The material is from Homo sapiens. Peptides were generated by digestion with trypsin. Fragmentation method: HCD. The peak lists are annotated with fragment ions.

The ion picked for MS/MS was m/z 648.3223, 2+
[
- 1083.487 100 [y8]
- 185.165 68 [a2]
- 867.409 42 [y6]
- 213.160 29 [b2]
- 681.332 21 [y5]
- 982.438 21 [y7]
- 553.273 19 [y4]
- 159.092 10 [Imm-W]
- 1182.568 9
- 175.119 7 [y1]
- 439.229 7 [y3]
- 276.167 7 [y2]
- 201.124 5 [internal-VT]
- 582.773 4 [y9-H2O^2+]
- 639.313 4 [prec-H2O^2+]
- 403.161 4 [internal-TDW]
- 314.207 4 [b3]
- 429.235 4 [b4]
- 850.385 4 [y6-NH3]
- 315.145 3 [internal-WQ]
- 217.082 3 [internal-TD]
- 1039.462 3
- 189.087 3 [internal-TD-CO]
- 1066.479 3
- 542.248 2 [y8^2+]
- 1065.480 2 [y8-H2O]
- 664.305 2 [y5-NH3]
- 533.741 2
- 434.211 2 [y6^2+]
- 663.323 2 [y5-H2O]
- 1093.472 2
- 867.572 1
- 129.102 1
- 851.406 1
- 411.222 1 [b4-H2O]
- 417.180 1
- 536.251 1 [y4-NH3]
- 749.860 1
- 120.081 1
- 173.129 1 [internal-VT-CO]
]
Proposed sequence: IVTDWQNYTR [0.99]
Modifications: none | Chemical formula: C58H86N16O18 | Error: -0.4 ppm | Explained intensity: 94% | From protein: Scavenger receptor class A member 3 (SCARA3, Q6AZY7) | Residues: 251-260 | Observed mass: 1294.630 Da